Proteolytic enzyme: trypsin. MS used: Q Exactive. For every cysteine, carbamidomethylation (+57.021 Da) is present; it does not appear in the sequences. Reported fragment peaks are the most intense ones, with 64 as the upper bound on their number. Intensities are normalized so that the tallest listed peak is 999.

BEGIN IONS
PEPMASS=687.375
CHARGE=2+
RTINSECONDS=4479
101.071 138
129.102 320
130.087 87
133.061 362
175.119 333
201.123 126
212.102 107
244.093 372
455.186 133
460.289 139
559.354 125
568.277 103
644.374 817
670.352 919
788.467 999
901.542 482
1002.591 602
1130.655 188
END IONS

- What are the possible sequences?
  DQQTITQVTIAR
Posterior probability: 99%

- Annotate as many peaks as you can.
  imm Q = 101.071, y1 = 175.119, internal-VT = 201.123, b2 = 244.093, b4-H2O = 455.186, y4 = 460.289, y5 = 559.354, b5-H2O = 568.277, y7 = 788.467, y8 = 901.542, y9 = 1002.591, y10 = 1130.655

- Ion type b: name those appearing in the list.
  b2.

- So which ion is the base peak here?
  m/z 788.467: y7, the last 7 residues (TQVTIAR), charge 1+.

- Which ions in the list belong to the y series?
  y1, y4, y5, y7, y8, y9 and y10.

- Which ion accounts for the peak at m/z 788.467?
  m/z 788.467 represents y7, namely the last 7 residues (TQVTIAR), charge 1+.